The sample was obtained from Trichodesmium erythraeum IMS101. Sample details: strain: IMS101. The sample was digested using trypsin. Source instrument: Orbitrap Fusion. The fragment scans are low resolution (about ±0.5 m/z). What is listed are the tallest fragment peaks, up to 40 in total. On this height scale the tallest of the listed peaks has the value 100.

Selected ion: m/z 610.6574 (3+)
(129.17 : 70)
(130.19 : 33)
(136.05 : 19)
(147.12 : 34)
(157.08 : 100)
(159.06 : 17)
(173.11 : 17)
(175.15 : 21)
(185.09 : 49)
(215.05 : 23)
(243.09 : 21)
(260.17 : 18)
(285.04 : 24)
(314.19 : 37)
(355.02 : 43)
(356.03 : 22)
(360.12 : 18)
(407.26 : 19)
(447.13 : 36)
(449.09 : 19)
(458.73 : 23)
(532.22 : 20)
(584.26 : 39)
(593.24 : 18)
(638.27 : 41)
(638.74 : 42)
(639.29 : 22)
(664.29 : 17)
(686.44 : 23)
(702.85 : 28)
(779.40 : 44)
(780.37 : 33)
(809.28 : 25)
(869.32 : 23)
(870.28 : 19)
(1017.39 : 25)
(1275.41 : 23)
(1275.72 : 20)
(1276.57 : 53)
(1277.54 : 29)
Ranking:
1) ALEIKPDFHDAWFLK (confidence 0.99)
Chemical formula: C89H128N20O22
Explained intensity: 51%
Cleavages seen: 12 of 14
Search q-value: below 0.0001
Source protein: Tetratricopeptide TPR_2 (Tery_3996, Q10XK5)
Precursor neutral mass: 1828.950 Da
Order not shown by the fragments: A1-L2, P6-D7
Ion assignments:
(129.17 : 70) "y1-H2O"
(130.19 : 33) "unassigned"
(136.05 : 19) "unassigned"
(147.12 : 34) "y1"
(157.08 : 100) "a2"
(159.06 : 17) "immonium W"
(173.11 : 17) "unassigned"
(175.15 : 21) "unassigned"
(185.09 : 49) "b2"
(215.05 : 23) "unassigned"
(243.09 : 21) "y2-NH3"
(260.17 : 18) "y2"
(285.04 : 24) "unassigned"
(314.19 : 37) "b3"
(355.02 : 43) "unassigned"
(356.03 : 22) "unassigned"
(360.12 : 18) "unassigned"
(407.26 : 19) "y3"
(447.13 : 36) "unassigned"
(449.09 : 19) "unassigned"
(458.73 : 23) "y7++"
(532.22 : 20) "y8++"
(584.26 : 39) "b10++"
(593.24 : 18) "y4"
(638.27 : 41) "unassigned"
(638.74 : 42) "y10++"
(639.29 : 22) "unassigned"
(664.29 : 17) "y5"
(686.44 : 23) "unassigned"
(702.85 : 28) "y11++"
(779.40 : 44) "y6"
(780.37 : 33) "unassigned"
(809.28 : 25) "unassigned"
(869.32 : 23) "unassigned"
(870.28 : 19) "unassigned"
(1017.39 : 25) "unassigned"
(1275.41 : 23) "unassigned"
(1275.72 : 20) "y10"
(1276.57 : 53) "unassigned"
(1277.54 : 29) "unassigned"